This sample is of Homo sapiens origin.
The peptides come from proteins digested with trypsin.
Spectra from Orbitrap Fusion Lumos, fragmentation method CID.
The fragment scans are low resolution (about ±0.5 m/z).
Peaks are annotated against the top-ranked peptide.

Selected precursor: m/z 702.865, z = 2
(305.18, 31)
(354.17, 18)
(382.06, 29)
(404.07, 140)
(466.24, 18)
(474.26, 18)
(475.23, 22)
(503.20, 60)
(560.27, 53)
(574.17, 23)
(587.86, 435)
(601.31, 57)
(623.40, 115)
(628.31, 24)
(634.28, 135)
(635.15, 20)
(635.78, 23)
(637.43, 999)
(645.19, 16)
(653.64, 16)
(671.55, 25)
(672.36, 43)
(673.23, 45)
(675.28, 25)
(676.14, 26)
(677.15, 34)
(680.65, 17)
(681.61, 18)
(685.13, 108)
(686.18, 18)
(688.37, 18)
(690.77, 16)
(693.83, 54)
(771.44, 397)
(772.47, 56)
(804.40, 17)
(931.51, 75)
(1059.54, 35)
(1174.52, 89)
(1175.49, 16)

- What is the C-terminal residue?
  Leucine or isoleucine, symbol L/I.

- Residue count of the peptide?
  Residue count: 10.

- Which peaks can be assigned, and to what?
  {"474.26": "y4", "601.31": "b3", "634.28": "y5", "635.15": "y5 isotope", "672.36": "b4", "693.83": "parent-H2O 2+", "771.44": "b5", "772.47": "b5 isotope", "931.51": "b6", "1059.54": "b7", "1174.52": "b8", "1175.49": "b8 isotope"}

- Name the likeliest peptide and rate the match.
  [+229.1629]-ELEAVC[+57.0215]QDVL [secure, 99%]

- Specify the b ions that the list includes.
  b3, b4, b5, b6, b7 and b8.